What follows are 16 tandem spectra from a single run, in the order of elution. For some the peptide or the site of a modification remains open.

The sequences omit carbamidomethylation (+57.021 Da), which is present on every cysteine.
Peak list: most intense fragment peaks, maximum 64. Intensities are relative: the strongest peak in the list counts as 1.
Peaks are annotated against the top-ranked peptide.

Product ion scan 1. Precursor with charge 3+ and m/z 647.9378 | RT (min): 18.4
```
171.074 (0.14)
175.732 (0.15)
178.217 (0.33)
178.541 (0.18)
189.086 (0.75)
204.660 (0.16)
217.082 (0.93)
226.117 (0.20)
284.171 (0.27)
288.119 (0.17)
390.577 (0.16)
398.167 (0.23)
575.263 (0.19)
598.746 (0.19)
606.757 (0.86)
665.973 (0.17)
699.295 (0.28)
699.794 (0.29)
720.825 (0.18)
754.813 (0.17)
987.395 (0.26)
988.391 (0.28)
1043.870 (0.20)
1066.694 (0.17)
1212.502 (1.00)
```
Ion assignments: 284.171 [y2], 987.395 [y8], 1212.502 [y10], 606.757 [y10 2+], 699.295 [y13 2+], 217.082 [b2], 288.119 [b3], 754.813 [y14-H2O 2+], 398.167 [b5-H2O], 189.086 [a2], 226.117 [int. PQ], 699.794 [y13 2+ iso1], 988.391 [y8 iso1]
Possible peptides:
1. SEAGAEGGAPQNGCQDEHK - probable, 90%
Precursor error: -0.2 ppm
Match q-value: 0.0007
Organism: Homo sapiens
Order taken from the database: S1-E2, G4-E6, G7-A9, P10-Q11, N12-E17, H18-K19

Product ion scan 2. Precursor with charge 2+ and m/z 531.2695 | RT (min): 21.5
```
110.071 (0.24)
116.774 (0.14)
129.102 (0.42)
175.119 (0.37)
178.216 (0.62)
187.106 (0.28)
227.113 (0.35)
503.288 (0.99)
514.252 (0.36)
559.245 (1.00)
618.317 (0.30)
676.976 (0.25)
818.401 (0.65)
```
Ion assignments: 175.119 [y1], 503.288 [y4], 618.317 [y5], 818.401 [y7], 559.245 [b5], 227.113 [b2-NH3]
Possible peptides:
1. SRAEDLNTR - secure, 99%
Precursor error: -1.6 ppm
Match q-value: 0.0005
Order taken from the database: S1-R2, A3-E4, L6-T8

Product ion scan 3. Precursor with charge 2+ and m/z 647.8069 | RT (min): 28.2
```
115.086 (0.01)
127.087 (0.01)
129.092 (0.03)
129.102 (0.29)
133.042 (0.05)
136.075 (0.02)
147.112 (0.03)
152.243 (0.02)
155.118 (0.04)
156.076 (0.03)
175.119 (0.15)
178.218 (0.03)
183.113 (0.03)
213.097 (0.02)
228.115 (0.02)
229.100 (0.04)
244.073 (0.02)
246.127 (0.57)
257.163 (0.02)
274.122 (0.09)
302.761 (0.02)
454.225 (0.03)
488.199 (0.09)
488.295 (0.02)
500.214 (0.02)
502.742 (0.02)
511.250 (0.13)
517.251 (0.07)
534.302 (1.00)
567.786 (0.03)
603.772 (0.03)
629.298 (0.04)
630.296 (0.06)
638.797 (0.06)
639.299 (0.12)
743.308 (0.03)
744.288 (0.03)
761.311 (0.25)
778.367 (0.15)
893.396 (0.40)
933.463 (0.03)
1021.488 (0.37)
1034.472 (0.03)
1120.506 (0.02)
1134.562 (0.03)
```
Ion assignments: 175.119 [y1], 534.302 [y4], 778.367 [y6], 893.396 [y7], 1021.488 [y8], 511.250 [y8 2+], 1134.562 [y9], 567.786 [y9 2+], 274.122 [b2], 517.251 [b4], 761.311 [b6], 1120.506 [b9], 257.163 [y2-NH3], 502.742 [y8-NH3 2+], 500.214 [b4-NH3], 743.308 [b6-H2O], 744.288 [b6-NH3], 133.042 [a1], 246.127 [a2], 638.797 [parent-H2O 2+], 639.299 [parent-NH3 2+], 488.199 [int. KDED], 136.075 [imm Y]
Possible peptides:
1. CLKDEDPYVR - secure, 99%
Precursor error: -2.4 ppm
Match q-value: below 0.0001
Order taken from the database: E5-D6, P7-V9

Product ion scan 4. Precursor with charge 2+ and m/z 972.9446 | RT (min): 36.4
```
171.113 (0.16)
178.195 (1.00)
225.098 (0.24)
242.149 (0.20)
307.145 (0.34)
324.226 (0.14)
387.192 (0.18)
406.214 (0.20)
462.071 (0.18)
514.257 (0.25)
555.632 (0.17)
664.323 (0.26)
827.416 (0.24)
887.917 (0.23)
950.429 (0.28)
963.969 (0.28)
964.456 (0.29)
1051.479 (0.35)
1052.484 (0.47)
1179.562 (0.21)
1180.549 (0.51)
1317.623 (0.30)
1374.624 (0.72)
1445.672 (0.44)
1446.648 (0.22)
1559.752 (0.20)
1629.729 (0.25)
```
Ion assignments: 307.145 [y2], 406.214 [y3], 1179.562 [y10], 171.113 [b2], 242.149 [b3]
Possible peptides:
1. IGAQSHGDNSCGIEIVCK - probable, 90%
Precursor error: -4.3 ppm
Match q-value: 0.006
Organism: Homo sapiens
Order taken from the database: I1-G2, Q4-D8, N9-I15, C17-K18

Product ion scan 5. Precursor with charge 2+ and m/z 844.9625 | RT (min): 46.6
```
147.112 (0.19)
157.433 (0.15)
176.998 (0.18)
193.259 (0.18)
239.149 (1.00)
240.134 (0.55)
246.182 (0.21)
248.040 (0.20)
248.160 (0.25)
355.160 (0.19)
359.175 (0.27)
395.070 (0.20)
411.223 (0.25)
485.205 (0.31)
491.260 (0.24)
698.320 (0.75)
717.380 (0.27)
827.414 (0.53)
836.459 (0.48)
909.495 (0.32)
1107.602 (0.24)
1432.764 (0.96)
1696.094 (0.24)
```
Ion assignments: 147.112 [y1], 248.160 [y2], 411.223 [y3], 1107.602 [y9], 1432.764 [y12], 239.149 [b2-H2O], 240.134 [b2-NH3]
Possible peptides:
1. QKPEVDQQIVIYTK - probable, 90%
Precursor error: -2.4 ppm
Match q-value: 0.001
Organism: Homo sapiens
Order taken from the database: Q1-K2, P3-V5, D6-I11

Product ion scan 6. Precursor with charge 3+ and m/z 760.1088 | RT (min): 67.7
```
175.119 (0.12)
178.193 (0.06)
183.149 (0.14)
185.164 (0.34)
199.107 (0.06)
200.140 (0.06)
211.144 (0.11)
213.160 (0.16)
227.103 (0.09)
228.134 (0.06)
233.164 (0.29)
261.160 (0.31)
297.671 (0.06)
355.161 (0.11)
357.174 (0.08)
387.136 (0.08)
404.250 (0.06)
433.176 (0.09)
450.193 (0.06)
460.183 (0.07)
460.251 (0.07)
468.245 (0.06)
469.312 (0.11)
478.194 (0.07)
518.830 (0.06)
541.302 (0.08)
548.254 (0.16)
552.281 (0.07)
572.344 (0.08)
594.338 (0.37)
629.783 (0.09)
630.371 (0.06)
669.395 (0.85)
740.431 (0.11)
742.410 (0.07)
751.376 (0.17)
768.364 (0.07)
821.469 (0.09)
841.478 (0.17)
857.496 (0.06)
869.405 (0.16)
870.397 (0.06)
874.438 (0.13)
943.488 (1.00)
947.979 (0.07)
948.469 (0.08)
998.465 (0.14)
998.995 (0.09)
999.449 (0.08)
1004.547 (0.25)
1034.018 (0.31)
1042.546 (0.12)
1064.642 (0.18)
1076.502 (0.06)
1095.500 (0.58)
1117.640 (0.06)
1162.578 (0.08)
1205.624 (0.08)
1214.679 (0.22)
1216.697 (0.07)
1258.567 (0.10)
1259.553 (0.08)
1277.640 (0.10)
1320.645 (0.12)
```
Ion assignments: 572.344 [y5], 669.395 [y6], 740.431 [y7], 841.478 [y8], 1004.547 [y9], 1117.640 [y10], 1214.679 [y11], 469.312 [b4], 1064.642 [b9], 355.161 [int. PEQ], 468.245 [int. PEQL]
Possible peptides:
1. KQLVKPEQLPIYTAPPLQSK - probable, 90%
Precursor error: -2.2 ppm
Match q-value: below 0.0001
Organism: Homo sapiens
Order taken from the database: K1-V4, K5-L9, P16-K20
Further peaks fit a co-eluting peptide: IFYPETTDVYDR (2+), giving 175.119 [y1], 261.160 [b2], 552.281 [y4], 869.405 [y7], 1095.500 [y9], 1258.567 [y10]

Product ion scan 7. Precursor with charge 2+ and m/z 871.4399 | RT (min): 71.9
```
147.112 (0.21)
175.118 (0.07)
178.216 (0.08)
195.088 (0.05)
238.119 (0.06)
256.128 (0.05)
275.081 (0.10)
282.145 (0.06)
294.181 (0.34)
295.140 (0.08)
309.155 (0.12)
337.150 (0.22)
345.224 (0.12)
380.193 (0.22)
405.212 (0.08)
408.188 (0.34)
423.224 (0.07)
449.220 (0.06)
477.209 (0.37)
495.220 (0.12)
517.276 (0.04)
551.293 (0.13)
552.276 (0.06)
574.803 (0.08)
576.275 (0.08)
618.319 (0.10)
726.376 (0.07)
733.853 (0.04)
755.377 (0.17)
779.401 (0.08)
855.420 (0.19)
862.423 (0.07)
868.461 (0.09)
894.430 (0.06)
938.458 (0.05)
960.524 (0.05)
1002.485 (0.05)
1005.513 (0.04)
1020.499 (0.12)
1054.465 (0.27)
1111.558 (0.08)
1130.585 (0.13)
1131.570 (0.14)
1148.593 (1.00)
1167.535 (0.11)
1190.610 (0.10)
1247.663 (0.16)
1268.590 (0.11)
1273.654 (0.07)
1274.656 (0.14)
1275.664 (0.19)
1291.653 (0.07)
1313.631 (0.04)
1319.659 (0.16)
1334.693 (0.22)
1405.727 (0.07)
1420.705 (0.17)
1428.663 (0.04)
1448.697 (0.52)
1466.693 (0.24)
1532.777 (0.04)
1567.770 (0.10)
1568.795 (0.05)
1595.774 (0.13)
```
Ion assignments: 147.112 [y1], 294.181 [y2], 423.224 [y3], 938.458 [y7], 1148.593 [y9], 574.803 [y9 2+], 1247.663 [y10], 1334.693 [y11], 1405.727 [y12], 337.150 [b4], 408.188 [b5], 495.220 [b6], 960.524 [b10], 1190.610 [b12], 1319.659 [b13], 1448.697 [b14], 1595.774 [b15], 405.212 [y3-H2O], 1130.585 [y9-H2O], 1131.570 [y9-NH3], 477.209 [b6-H2O], 576.275 [b7-H2O], 309.155 [a4], 380.193 [a5], 1420.705 [a14], 1567.770 [a15], 238.119 [int. PAS-H2O], 256.128 [int. PAS], 726.376 [int. PLRTEE]
Possible peptides:
1. (-17.03)-QAGPASVPLRTEEEFK - secure, 99%
Precursor error: -1.7 ppm
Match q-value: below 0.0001
Organism: Homo sapiens
Order taken from the database: Q1-P4, P8-L9, T11-E12
Further peaks fit a co-eluting peptide: NCPTTICDLDTQFR (2+), giving 175.118 [y1], 275.081 [b2], 551.293 [y4], 779.401 [y6], 894.430 [y7], 1054.465 [y8], 1268.590 [y10], 1466.693 [y12]

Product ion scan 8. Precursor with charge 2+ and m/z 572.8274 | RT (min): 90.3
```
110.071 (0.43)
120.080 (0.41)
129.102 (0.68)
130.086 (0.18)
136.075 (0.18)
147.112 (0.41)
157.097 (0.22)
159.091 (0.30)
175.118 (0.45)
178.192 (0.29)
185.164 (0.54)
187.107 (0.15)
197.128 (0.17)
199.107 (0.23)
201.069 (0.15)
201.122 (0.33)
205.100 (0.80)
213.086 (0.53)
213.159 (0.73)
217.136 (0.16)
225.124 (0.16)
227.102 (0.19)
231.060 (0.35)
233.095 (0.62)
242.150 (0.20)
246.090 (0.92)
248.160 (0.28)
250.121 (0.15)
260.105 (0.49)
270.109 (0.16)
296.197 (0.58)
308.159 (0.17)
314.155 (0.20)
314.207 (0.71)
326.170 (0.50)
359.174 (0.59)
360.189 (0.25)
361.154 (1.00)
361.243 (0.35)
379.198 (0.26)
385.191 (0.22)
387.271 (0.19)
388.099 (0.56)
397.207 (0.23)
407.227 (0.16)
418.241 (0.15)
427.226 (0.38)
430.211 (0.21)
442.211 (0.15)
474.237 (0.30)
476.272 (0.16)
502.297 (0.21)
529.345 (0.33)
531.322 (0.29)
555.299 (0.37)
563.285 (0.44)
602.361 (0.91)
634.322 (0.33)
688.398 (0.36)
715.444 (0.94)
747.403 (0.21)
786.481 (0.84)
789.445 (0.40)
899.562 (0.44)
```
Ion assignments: 175.118 [y1], 418.241 [y4], 531.322 [y5], 602.361 [y6], 715.444 [y7], 786.481 [y8], 899.562 [y9], 246.090 [b2], 359.174 [b3], 430.211 [b4]
Possible peptides:
1. MNLAIALTAAR - secure, 99%
Precursor error: -2.8 ppm
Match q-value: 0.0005
Organism: Homo sapiens
Order taken from the database: M1-N2, T8-A10
Further peaks fit a co-eluting peptide: SKEVAWNLTSVDLVR (3+), giving 387.271 [y3], 502.297 [y4], 688.398 [y6], 789.445 [y7]

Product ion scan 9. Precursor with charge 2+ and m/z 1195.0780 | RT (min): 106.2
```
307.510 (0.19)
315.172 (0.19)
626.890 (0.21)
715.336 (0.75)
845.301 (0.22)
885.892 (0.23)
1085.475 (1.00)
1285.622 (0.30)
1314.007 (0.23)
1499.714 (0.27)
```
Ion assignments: 715.336 [y6], 1085.475 [y10], 1285.622 [y12], 1499.714 [y14]
Possible peptides:
1. YDVGAPSSITISLPGTDPQDAER - uncertain, 60%

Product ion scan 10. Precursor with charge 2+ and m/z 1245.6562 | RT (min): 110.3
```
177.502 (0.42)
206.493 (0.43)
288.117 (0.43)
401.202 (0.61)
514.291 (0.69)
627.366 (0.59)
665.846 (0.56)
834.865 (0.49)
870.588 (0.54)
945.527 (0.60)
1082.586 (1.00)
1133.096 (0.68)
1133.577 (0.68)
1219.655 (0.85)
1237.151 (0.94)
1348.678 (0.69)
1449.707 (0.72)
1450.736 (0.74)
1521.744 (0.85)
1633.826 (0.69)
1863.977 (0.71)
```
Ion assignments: 945.527 [y8], 1082.586 [y9], 1219.655 [y10], 1348.678 [y11], 1449.707 [y12], 1633.826 [y14], 1863.977 [y16], 514.291 [b5], 627.366 [b6], 665.846 [y11-H2O 2+], 1237.151 [parent-NH3 2+], 288.117 [int. SEA], 401.202 [int. LSEA]
Possible peptides:
1. ILSEALETLATEHHELEQSLVK - probable, 90%
Precursor error: -1.4 ppm
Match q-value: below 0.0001
Organism: Homo sapiens
Order taken from the database: I1-A5, E7-T8, L9-A10, E15-K22

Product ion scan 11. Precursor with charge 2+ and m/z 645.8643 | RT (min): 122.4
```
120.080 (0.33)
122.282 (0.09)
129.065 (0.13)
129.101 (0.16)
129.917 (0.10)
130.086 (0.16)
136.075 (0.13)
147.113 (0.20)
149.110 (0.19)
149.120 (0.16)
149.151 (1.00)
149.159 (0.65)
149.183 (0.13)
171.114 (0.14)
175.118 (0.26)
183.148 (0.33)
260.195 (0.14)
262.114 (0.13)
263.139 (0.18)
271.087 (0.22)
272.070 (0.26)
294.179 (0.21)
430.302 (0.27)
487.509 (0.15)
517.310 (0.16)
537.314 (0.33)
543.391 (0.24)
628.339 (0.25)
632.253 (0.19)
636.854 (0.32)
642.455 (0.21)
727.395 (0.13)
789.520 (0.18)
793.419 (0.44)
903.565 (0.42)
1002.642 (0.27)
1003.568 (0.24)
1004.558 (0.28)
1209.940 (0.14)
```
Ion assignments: 147.113 [y1], 260.195 [y2], 430.302 [y4], 543.391 [y5], 642.455 [y6], 789.520 [y7], 903.565 [y8], 1002.642 [y9], 129.101 [y1-H2O], 130.086 [y1-NH3], 271.087 [b2-H2O], 272.070 [b2-NH3], 632.253 [b5-NH3], 636.854 [parent-H2O 2+], 120.080 [imm F]
Possible peptides:
1. QCVNFVIGLLK - secure, 99%
Precursor error: -2.0 ppm
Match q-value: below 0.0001
Organism: Homo sapiens
Order taken from the database: Q1-C2, G8-L9

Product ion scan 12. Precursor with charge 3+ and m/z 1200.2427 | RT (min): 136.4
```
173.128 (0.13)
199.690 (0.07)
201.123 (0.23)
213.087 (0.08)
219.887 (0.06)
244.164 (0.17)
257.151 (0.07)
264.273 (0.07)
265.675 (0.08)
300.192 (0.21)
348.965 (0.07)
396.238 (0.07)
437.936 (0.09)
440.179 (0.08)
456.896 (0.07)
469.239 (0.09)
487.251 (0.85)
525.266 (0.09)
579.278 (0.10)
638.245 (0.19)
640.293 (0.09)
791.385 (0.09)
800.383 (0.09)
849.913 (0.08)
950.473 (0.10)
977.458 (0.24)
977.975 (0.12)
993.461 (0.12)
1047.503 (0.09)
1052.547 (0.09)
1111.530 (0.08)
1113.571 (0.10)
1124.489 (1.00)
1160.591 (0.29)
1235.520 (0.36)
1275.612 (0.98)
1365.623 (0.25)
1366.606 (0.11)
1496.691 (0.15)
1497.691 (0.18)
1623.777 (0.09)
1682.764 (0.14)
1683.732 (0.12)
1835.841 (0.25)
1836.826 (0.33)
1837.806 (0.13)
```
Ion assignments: 487.251 [y4], 1124.489 [y9], 1365.623 [y11], 1496.691 [y12], 1682.764 [y14], 579.278 [b4], 1047.503 [b9], 1160.591 [b10], 1275.612 [b11], 469.239 [y4-H2O], 1235.520 [y10-NH3], 800.383 [b15-H2O 2+], 849.913 [b16-H2O 2+], 950.473 [b18-NH3 2+], 173.128 [int. TV-CO], 201.123 [int. TV], 213.087 [int. DP], 300.192 [int. VTV], 638.245 [int. PFDYD], 1497.691 [y12 iso1]
Possible peptides:
1. YCVRPNSGIIDPGSTVTVSVMLQPFDYDPNEK - probable, 90%
Precursor error: -1.6 ppm
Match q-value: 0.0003
Organism: Homo sapiens
Order taken from the database: Y1-R4, P5-I9, P12-V18, S19-V20, L22-Q23, P24-D28, P29-K32

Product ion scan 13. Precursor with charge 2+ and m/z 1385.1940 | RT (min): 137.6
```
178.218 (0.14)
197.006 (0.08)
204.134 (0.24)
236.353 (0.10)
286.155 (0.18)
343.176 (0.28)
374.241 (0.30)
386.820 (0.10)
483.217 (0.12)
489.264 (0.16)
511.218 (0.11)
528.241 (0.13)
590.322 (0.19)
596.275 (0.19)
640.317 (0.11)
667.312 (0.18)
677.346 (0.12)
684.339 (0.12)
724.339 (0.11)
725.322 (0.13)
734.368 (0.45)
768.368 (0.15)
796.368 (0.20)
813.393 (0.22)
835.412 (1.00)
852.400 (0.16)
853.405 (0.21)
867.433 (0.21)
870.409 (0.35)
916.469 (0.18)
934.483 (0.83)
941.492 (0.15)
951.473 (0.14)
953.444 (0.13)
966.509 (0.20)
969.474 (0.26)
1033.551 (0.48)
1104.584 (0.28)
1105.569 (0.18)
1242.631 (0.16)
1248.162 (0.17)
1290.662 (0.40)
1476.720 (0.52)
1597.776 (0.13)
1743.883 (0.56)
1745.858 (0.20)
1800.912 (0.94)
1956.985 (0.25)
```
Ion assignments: 204.134 [y2], 374.241 [y4], 489.264 [y5], 590.322 [y6], 677.346 [y7], 734.368 [y8], 835.412 [y9], 934.483 [y10], 1033.551 [y11], 1104.584 [y12], 1290.662 [y13], 1476.720 [y15], 1743.883 [y18], 1800.912 [y19], 1956.985 [y21], 1242.631 [y27 2+], 286.155 [b2], 343.176 [b3], 813.393 [b8], 870.409 [b9], 969.474 [b10], 916.469 [y10-H2O], 941.492 [y20-H2O 2+], 596.275 [b6-NH3], 724.339 [b7-H2O], 725.322 [b7-NH3], 796.368 [b8-NH3], 852.400 [b9-H2O], 951.473 [b10-H2O]
Possible peptides:
1. VWGVGNEAGVGPGLGEWAVVTGSTDGIGK - secure, 99%
Precursor error: -1.3 ppm
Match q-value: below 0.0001
Organism: Homo sapiens
Order taken from the database: V1-W2, V4-A8, P12-L14, G15-E16, G26-I27, G28-K29

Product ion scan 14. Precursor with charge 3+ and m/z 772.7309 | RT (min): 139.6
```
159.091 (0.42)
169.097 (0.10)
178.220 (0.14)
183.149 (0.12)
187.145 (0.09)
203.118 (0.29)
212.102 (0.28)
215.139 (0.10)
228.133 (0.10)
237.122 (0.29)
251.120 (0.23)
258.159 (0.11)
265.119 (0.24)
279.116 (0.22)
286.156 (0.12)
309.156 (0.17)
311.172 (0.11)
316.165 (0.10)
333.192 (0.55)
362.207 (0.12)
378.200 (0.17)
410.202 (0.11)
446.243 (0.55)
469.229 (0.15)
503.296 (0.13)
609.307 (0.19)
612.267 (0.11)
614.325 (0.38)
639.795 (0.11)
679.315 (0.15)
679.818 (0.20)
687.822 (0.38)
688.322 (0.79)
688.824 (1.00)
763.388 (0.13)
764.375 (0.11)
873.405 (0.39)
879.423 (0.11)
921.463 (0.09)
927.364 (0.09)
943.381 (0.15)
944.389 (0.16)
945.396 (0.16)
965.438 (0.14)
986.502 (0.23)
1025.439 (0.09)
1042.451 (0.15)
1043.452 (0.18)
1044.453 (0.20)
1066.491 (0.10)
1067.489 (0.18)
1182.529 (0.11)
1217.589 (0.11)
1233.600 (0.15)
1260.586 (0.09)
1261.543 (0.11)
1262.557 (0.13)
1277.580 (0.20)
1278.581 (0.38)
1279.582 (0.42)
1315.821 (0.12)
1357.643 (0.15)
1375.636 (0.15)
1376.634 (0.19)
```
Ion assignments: 446.243 [y4], 609.307 [y5], 986.502 [y8], 265.119 [b2], 378.200 [b3], 237.122 [a2]
Possible peptides:
1. TYLVSGQPLEEIITYYPAMK - probable, 90%
Precursor error: -2.2 ppm
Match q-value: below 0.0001
Organism: Homo sapiens
Order taken from the database: T1-Y2, V4-I12, I13-Y15, P17-K20
Further peaks fit a co-eluting peptide: FMVQTIFAPPNTSDMEAVWK (3+), giving 279.116 [b2], 333.192 [y2], 503.296 [y4], 965.438 [y8], 1066.491 [y9], 1277.580 [y11]

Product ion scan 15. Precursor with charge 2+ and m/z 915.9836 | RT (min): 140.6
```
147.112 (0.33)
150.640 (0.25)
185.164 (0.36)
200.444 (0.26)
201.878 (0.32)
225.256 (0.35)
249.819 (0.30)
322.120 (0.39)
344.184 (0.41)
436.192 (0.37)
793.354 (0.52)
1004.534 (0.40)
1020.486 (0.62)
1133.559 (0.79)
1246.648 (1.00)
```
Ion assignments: 436.192 [y3], 793.354 [y6], 1020.486 [y8], 1133.559 [y9], 1246.648 [y10]
Possible peptides:
1. VTPSTVLLQVLEDTCR - probable, 90%
Precursor error: -1.7 ppm
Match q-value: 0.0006
Organism: Homo sapiens
Order taken from the database: V1-V6, Q9-V10, L11-D13, T14-R16

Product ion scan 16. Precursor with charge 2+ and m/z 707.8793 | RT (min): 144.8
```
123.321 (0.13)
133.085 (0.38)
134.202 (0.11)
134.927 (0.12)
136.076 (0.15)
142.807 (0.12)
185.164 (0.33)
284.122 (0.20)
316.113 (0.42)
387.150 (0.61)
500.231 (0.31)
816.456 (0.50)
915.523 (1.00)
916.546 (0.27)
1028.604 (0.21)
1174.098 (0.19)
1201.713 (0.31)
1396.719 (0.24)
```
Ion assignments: 915.523 [y7], 1028.604 [y8], 387.150 [b3], 500.231 [b4]
Possible peptides:
1. EQEIEKLQEIR - uncertain, 60%

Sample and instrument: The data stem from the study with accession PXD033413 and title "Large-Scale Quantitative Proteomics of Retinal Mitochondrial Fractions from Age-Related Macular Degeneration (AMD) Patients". The origin of the sample is Homo sapiens. Sample conditions: material: retinal pigment epithelium, organelle-enriched fraction; clinical group: no AMD (Minnesota Grading System stage 1). Digestion of the proteins employed trypsin. What were the spectra measured on? Orbitrap Fusion Lumos.